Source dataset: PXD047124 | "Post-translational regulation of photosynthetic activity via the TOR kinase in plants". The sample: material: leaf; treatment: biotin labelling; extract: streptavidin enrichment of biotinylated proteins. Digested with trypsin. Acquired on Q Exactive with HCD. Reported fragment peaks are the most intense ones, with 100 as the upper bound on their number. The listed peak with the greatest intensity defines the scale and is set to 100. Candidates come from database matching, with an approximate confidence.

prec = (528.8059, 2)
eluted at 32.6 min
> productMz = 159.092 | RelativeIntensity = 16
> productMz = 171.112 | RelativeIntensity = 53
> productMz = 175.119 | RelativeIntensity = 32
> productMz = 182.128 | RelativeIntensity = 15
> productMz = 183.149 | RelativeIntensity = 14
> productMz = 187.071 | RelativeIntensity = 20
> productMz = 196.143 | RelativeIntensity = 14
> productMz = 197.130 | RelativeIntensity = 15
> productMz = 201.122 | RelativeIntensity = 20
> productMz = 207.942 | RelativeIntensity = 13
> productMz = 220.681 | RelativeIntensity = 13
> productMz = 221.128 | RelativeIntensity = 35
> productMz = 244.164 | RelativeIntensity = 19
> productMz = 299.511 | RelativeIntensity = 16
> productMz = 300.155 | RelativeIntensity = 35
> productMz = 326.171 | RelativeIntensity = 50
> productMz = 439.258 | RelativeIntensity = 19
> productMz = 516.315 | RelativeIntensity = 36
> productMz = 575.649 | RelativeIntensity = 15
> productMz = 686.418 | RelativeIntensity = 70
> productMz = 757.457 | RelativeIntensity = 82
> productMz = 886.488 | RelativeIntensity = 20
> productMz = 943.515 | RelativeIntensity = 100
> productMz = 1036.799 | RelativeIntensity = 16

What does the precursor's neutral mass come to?
It comes to 1055.597 Da, via (m/z − 1.00728) × 2.

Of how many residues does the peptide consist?
10 residues.

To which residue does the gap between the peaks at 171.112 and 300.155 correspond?
Spacing 129.043 -> glutamate (E), residue mass 129.043.

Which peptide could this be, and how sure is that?
LGEAGLDLLR (almost certain)

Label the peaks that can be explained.
b2 171.112; y1 175.119; int GE 187.071; b3 300.155; y4 516.315; y6 686.418; y7 757.457; y8 886.488; y9 943.515

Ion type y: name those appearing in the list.
y1, y4, y6, y7, y8 and y9.

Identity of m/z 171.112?
The signal at m/z 171.112 is annotated b2: the first 2 residues (LG), charge 1+.

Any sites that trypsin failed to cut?
Missed cleavages: none.